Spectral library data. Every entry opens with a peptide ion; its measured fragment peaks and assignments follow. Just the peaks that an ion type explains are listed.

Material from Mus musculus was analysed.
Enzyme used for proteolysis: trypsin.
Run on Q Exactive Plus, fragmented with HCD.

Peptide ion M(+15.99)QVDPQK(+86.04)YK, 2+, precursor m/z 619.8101
101.071	14	imm(Q)
129.103	29	y(1)-H2O
130.086	16	y(1)-NH3
136.076	12	imm(Y)
147.113	24	y(1)
212.103	16	b(2)-CH4SO
259.075	12	b(2)-NH3
276.102	28	b(2)
310.177	13	y(2)
311.172	12	b(3)-CH4SO
375.171	12	b(3)
375.218	6	y(5)^2
426.202	7	b(4)-CH4SO
524.308	28	y(3)
555.282	10	int. DPQK(+86.04)
603.315	12	int. PQK(+86.04)Y
652.366	7	y(4)
749.422	100	y(5)
864.455	24	y(6)
963.518	15	y(7)
1074.558	10	y(8)-NH3
Assignment confidence: 0.90

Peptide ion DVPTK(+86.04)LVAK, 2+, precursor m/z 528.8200
129.103	15	y(1)-H2O
130.087	8	y(1)-NH3
147.113	17	y(1)
171.113	7	int. VA
187.108	100	a(2)
199.108	6	int. PT
200.140	3	y(2)-H2O
215.103	9	b(2)
218.151	12	y(2)
300.230	3	int. K(+86.04)L-CO
316.189	5	int. TK(+86.04)
317.219	6	y(3)
328.224	3	int. K(+86.04)L
395.230	15	int. PTK(+86.04)-H2O
412.767	5	y(7)-H2O^2
413.239	23	int. PTK(+86.04)
421.772	61	y(7)^2
427.295	5	int. K(+86.04)LV
429.273	7	int. TK(+86.04)L
430.307	8	y(4)
498.330	5	int. K(+86.04)LVA
512.312	1	int. VPTK(+86.04)
526.326	23	int. PTK(+86.04)L
625.394	12	int. PTK(+86.04)LV
644.437	16	y(5)
696.435	4	int. PTK(+86.04)LVA
727.474	3	y(6)-H2O
745.485	34	y(6)
824.529	3	y(7)-H2O
842.539	36	y(7)
Assignment confidence: 0.90

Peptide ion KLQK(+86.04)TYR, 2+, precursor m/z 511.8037
136.076	19	imm(Y)
158.093	8	y(1)-NH3
175.120	28	y(1)
439.233	17	y(3)
503.295	14	p-NH3^2
653.365	29	y(4)
781.424	100	y(5)
894.507	94	y(6)
Assignment confidence: 0.90